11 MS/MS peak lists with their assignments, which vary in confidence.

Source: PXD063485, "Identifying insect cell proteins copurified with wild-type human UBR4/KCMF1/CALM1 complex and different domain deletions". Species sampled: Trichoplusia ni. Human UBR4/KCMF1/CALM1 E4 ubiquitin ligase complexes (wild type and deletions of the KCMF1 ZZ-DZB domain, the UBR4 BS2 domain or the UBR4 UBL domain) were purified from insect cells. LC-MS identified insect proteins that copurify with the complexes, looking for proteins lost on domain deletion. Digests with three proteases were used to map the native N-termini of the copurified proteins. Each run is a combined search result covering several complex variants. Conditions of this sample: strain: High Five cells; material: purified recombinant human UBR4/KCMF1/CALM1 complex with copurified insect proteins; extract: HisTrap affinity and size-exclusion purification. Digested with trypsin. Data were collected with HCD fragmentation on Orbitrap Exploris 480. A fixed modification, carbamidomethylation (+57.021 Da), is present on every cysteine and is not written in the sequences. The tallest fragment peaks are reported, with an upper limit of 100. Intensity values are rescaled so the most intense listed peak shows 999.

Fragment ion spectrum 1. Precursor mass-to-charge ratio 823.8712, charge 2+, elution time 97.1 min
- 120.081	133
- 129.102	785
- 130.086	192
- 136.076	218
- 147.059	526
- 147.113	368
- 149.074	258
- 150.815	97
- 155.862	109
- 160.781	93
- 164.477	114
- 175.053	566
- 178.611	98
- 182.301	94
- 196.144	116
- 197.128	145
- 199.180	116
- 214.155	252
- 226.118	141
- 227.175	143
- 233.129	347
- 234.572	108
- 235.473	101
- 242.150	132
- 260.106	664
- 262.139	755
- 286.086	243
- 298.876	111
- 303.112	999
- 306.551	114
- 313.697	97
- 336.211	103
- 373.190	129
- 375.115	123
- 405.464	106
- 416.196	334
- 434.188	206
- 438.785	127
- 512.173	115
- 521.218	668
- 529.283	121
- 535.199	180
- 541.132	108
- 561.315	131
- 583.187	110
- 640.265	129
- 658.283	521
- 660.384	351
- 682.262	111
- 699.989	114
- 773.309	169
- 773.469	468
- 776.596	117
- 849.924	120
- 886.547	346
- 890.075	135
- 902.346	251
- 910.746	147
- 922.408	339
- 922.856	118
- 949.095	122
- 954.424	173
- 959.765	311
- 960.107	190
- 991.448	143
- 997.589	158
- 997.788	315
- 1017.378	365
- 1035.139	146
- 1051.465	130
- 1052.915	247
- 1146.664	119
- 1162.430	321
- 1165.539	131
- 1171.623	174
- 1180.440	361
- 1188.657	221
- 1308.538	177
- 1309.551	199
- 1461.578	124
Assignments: none made
Assignment: no confident match

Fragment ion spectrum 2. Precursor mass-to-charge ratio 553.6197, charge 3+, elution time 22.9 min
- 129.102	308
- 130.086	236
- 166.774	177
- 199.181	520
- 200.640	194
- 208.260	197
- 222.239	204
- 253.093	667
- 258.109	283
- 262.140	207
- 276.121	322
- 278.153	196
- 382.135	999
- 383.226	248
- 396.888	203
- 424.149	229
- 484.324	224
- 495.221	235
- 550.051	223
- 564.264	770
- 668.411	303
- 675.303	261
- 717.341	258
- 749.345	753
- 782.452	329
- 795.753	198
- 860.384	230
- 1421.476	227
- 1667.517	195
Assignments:
y2 262.140
y5 564.264
y7 749.345
b4 484.324
b6 668.411
b7 782.452
y1-18 129.102
y1-17 130.086
y8-17 860.384
a2 199.181
Assignment: LIRTPSNQGQSSQDK
ID confidence: 90%
Modifications: none
Molecular formula: C67H115N23O26

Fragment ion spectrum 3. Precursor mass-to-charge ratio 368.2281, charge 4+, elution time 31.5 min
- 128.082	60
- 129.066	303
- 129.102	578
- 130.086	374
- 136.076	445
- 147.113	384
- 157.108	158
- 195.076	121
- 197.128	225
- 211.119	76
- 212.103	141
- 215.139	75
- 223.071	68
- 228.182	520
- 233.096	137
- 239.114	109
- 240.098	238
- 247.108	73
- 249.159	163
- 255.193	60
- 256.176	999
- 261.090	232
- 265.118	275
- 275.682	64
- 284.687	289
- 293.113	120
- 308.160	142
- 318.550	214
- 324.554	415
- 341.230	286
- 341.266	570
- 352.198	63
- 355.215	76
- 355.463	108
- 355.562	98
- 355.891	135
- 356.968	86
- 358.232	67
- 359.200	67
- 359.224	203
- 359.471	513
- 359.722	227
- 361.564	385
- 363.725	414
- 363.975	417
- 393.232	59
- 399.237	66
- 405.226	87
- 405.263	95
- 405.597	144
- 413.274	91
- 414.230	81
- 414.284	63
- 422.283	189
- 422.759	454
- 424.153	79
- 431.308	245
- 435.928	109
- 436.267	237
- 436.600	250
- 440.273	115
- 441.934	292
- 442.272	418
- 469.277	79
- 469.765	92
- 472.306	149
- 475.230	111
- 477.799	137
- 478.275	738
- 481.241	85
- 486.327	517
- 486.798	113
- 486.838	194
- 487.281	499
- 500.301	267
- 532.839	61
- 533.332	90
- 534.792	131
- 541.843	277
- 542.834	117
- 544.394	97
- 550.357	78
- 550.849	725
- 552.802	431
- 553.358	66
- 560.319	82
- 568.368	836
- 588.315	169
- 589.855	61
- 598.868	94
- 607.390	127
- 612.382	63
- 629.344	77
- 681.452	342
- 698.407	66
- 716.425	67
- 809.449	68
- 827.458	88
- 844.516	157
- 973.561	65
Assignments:
y1 147.113
y3 431.308
y4 544.394
y8(2+) 486.327
y8(3+) 324.554
y9(2+) 550.849
y10(2+) 607.390
y10(3+) 405.263
b10(3+) 399.237
b11(3+) 441.934
y1-18 129.102
y1-17 130.086
y3-17 414.284
y9-18(2+) 541.843
b2-18 239.114
b2-17 240.098
b3-18 352.198
b4-18 481.241
p-18(4+) 363.725
p-17(4+) 363.975
internal RLA 341.230
b11(3+)+i 442.272
Assignment: QQLESRLALRKK
ID confidence: 95%
Modifications: none
Molecular formula: C63H116N22O18

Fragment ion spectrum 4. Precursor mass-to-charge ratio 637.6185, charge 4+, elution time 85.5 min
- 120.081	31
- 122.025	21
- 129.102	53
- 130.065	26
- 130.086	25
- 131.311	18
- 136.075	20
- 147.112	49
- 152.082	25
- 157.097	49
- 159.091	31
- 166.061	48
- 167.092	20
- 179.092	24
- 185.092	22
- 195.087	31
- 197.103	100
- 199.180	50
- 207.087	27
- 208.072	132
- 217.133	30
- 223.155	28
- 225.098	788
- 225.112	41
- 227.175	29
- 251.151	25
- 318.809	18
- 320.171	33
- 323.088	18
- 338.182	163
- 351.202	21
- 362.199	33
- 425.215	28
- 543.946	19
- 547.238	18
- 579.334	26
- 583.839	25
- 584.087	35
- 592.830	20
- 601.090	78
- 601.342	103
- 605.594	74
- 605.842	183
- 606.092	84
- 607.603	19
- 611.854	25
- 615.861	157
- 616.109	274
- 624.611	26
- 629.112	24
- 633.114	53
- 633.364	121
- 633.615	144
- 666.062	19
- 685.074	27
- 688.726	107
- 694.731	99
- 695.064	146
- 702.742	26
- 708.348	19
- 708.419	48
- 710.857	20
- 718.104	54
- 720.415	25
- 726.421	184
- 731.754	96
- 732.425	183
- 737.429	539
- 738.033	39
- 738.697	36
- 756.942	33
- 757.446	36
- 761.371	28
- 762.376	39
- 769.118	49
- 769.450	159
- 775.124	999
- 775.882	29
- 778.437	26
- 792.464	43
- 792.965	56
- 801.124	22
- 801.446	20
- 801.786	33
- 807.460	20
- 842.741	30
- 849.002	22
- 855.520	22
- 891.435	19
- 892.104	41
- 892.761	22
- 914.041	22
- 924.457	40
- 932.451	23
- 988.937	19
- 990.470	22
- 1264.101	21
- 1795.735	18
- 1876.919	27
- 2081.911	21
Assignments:
y1 147.112
y14(2+) 756.942
y15(2+) 792.464
y16(2+) 849.002
y20(3+) 708.419
y21(3+) 737.429
y22(3+) 775.124
y23(4+) 615.861
b2 225.098
b3 338.182
b4 425.215
b7(2+) 362.199
b23(3+) 801.124
y1-18 129.102
y1-17 130.086
b2-18 207.087
b3-18 320.171
a2 197.103
p-18(4+) 633.114
p-17(4+) 633.364
internal IL-28 199.180
internal HI-28 223.155
internal IL 227.175
internal HI 251.151
y23(4+)+i 616.109
p-17(4+)+i 633.615
y14(2+)+i 757.446
y15(2+)+i 792.965
Assignment: SHISAARQIASILRTSLGPRGLDK
ID confidence: 90%
Modifications: none
Molecular formula: C109H191N37O33

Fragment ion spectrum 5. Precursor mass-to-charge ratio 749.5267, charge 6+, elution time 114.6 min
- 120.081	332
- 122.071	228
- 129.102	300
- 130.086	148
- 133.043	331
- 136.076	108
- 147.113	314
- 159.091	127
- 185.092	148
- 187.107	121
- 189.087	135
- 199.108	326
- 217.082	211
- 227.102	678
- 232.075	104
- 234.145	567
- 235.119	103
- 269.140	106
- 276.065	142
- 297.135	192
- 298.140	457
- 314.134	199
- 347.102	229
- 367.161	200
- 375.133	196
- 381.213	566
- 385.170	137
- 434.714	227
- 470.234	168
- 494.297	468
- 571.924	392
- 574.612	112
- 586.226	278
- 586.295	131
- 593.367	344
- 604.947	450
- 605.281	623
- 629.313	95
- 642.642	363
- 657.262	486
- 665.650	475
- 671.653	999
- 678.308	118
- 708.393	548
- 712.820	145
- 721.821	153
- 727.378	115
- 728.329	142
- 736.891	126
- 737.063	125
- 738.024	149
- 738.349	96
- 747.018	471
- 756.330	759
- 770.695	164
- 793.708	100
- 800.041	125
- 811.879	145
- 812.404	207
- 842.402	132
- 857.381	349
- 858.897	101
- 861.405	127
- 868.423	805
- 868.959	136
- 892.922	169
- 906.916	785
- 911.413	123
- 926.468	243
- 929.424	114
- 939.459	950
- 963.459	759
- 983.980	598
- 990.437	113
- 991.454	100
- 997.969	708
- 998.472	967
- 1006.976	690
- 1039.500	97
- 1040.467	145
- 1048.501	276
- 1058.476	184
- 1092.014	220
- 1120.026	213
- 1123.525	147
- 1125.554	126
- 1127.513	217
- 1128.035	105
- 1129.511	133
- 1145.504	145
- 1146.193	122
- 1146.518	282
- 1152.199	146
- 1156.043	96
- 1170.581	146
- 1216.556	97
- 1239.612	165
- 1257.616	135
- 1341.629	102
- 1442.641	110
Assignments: none made
Assignment: no reliable match

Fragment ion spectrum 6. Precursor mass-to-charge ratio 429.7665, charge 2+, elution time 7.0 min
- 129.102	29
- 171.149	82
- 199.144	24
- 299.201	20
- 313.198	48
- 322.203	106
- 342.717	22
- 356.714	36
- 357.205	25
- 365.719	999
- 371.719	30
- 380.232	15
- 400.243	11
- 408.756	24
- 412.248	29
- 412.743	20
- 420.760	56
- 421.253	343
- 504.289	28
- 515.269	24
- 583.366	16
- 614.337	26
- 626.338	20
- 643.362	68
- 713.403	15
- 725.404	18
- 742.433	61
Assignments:
y4 504.289
y6(2+) 380.232
b2 199.144
b5(2+) 313.198
b6(2+) 356.714
y1-18 129.102
y5-17 643.362
y6-17 742.433
y6-17(2+) 371.719
a2 171.149
p-18(2+) 420.760
p-17(2+) 421.253
Assignment: VVRNRSK
ID confidence: 90%
Modifications: none
Molecular formula: C35H67N15O10

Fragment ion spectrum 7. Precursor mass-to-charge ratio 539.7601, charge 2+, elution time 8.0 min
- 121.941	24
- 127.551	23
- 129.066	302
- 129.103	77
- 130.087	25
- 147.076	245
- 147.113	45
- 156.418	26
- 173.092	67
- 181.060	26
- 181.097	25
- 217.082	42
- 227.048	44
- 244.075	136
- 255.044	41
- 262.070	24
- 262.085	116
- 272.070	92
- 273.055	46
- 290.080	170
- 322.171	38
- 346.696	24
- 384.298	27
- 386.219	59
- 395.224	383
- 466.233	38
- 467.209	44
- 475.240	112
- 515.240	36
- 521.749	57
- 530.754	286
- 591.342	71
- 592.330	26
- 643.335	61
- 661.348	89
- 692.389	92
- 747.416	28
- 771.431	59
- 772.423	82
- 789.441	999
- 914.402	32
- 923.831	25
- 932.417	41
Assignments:
y1 147.113
y4 591.342
y5 692.389
y5(2+) 346.696
y6 789.441
y6(2+) 395.224
y7(2+) 475.240
b2 290.080
b7 932.417
y1-18 129.103
y1-17 130.087
y6-18 771.431
y6-17 772.423
y6-18(2+) 386.219
y7-18(2+) 466.233
b2-18 272.070
b7-18 914.402
a2 262.085
p-18(2+) 530.754
internal PTCR 515.240
internal PTCRK 643.335
Assignment: ECPTCRKK
ID confidence: 85%
Modifications: only the fixed ones
Molecular formula: C42H75N15O14S2

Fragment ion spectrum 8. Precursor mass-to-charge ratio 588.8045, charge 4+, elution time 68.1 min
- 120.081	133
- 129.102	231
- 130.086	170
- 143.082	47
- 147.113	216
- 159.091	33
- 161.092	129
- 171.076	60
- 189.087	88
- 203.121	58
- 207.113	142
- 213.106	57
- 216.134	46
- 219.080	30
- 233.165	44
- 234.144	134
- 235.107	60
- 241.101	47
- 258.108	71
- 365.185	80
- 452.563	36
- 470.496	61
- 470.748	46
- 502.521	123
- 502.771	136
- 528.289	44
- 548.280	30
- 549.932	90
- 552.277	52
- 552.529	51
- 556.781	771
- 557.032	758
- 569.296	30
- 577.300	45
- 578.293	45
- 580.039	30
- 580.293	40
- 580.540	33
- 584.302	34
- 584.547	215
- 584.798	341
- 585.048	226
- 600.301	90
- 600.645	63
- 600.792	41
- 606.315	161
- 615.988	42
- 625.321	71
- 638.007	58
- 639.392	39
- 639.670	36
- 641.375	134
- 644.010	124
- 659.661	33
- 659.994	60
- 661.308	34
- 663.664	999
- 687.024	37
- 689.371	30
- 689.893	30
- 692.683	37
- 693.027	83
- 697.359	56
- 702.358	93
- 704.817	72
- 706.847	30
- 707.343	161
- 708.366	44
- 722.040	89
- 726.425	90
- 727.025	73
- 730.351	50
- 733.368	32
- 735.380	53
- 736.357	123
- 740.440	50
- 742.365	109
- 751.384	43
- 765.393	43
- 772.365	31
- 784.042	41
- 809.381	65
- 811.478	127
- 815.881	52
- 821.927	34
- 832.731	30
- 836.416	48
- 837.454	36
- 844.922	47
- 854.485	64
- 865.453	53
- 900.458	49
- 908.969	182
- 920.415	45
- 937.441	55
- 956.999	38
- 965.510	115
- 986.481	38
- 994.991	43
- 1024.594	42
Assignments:
y1 147.113
y12(2+) 708.366
y13(2+) 765.393
y14(2+) 821.927
y15(2+) 865.453
y15(3+) 577.300
y16(2+) 908.969
y16(3+) 606.315
y17(2+) 965.510
y17(3+) 644.010
y18(3+) 693.027
y19(3+) 722.040
b2 189.087
y1-18 129.102
y1-17 130.086
y16-17(2+) 900.458
y17-17(2+) 956.999
b2-18 171.076
b3-18 258.108
a2 161.092
p-18(4+) 584.302
p-17(4+) 584.547
imm. F 120.081
imm. W 159.091
p-17(4+)+i 584.798
p-17(4+)+2i 585.048
Assignment: TSSFLSSLNPSRWGRSPHAHK
ID confidence: 90%
Modifications: none
Molecular formula: C103H158N34O30

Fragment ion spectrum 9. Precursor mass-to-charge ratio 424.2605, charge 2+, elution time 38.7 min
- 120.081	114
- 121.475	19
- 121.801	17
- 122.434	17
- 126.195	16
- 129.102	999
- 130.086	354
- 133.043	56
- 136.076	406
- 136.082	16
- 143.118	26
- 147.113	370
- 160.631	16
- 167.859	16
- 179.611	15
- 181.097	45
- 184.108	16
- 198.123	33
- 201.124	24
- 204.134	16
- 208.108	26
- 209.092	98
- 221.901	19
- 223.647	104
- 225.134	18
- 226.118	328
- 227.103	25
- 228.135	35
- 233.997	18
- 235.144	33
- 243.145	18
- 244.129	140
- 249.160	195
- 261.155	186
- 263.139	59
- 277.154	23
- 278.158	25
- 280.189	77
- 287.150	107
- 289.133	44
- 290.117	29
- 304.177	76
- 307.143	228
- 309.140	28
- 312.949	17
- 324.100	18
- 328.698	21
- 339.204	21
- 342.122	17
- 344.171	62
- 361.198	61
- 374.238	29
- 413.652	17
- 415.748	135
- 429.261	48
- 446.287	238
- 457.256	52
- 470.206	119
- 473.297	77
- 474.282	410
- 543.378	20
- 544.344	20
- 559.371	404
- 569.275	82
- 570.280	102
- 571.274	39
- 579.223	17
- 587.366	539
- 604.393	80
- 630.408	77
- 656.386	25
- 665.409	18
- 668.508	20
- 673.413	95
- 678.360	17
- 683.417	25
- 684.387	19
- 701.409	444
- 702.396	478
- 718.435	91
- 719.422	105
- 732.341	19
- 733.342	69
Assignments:
y1 147.113
y2 261.155
y3 374.238
y5 544.344
b2 304.177
b3 361.198
b4 474.282
b5 587.366
b6 701.409
y1-18 129.102
y1-17 130.086
y2-18 243.145
y2-17 244.129
y6-17 683.417
b2-17 287.150
b3-17 344.171
b4-17 457.256
b6-17 684.387
a4 446.287
a5 559.371
a6 673.413
p-17(2+) 415.748
imm. F 120.081
Assignment: FRGILNK
ID confidence: 70%

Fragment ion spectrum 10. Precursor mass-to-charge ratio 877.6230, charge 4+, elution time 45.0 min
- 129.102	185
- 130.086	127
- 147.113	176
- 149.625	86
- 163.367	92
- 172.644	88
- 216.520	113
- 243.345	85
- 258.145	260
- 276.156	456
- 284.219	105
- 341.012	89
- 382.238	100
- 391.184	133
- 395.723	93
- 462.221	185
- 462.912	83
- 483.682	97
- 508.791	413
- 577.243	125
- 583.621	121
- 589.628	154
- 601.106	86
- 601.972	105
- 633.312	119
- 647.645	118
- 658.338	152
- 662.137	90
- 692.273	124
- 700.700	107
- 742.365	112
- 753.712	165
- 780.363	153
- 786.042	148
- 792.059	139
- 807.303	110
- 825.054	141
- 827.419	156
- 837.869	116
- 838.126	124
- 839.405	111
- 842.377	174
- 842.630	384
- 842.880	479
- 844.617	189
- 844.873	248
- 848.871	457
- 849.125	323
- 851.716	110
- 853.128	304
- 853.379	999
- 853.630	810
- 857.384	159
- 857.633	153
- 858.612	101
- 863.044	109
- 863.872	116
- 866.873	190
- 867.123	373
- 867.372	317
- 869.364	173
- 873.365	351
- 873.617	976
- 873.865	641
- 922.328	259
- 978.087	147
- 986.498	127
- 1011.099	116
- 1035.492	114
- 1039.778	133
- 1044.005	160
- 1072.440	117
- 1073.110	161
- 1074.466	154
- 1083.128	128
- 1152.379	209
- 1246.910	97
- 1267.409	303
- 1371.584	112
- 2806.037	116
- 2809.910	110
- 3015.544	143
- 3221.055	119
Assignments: none made
Assignment: no reliable match

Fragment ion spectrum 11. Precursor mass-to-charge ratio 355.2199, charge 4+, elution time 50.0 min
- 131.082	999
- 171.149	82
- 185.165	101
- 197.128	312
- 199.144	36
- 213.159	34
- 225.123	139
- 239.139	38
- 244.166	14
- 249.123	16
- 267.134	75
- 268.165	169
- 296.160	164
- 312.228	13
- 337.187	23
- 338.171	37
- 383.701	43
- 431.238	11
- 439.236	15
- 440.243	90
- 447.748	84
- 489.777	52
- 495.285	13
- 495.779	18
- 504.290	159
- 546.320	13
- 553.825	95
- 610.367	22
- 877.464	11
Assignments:
y8(2+) 447.748
y9(2+) 504.290
y10(2+) 553.825
y11(2+) 610.367
b2 199.144
b3 312.228
y8-17 877.464
y8-17(2+) 439.236
y9-18(2+) 495.285
y9-17(2+) 495.779
a2 171.149
Assignment: VVLVLSGRYAGRK
ID confidence: 85%
Modifications: none
Molecular formula: C64H112N20O16